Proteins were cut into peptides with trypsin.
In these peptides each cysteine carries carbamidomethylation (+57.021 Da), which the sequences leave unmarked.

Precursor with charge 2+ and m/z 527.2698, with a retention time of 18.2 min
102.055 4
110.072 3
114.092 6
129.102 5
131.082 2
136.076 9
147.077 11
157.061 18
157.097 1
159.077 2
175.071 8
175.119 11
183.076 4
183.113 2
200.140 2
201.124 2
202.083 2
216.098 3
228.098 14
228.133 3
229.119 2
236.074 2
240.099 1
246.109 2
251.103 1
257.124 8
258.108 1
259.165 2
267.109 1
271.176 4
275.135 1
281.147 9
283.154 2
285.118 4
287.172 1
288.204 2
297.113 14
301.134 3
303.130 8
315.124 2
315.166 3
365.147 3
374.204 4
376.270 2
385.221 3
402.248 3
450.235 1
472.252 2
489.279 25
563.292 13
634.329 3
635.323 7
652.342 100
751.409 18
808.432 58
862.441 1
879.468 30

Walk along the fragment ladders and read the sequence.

Precursor (2+) at m/z 527.2698: neutral mass 1052.525 Da.

y ions: C-terminus first, starting mass water plus a proton (19.018):
y1 175.119: +156.101 = R
y2 288.204: +113.085 = L/I
y3 402.248: +114.044 = N
y4 489.279: +87.031 = S
y5 652.342: +163.063 = Y
y6 751.409: +99.067 = V
y7 808.432: +57.023 = G
y8 879.468: +71.036 = A
Subtract the last y ion from the whole peptide (MH+): 174.06 = a gap consistent with S + S

b ladder as read from the N-terminus, with a proton (1.007) as the base:
b2 175.071: +174.064 = a gap consistent with S + S
b3 246.109: +71.038 = A
b4 303.130: +57.021 = G

From these steps alone: <gap 174.064>AGVYSNLR. Each L may be isoleucine.

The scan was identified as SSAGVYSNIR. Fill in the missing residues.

SS weighs 174.064, for the gap of 174.064.
Total: 1052.525 Da calculated, 1052.525 Da from the precursor.

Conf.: high, 99%
Fragment ions:
  129.10 int(GV-CO)
  131.08 int(SA-CO)
  136.08 immonium Y
  147.08 a2
  157.06 b2-H2O
  157.10 int(GV)
  159.08 int(SA)
  175.07 b2
  175.12 y1
  200.14 int(NI-CO)
  202.08 int(SN)
  216.10 int(SAG)
  228.10 b3-H2O
  228.13 int(NI)
  246.11 b3
  251.10 int(YS)
  271.18 y2-NH3
  275.14 a4
  285.12 b4-H2O
  288.20 y2
  303.13 b4
  315.17 int(SNI)
  365.15 int(YSN)
  385.22 y3-NH3
  402.25 y3
  472.25 y4-NH3
  489.28 y4
  634.33 y5-H2O
  652.34 y5
  751.41 y6
  808.43 y7
  862.44 y8-NH3
  879.47 y8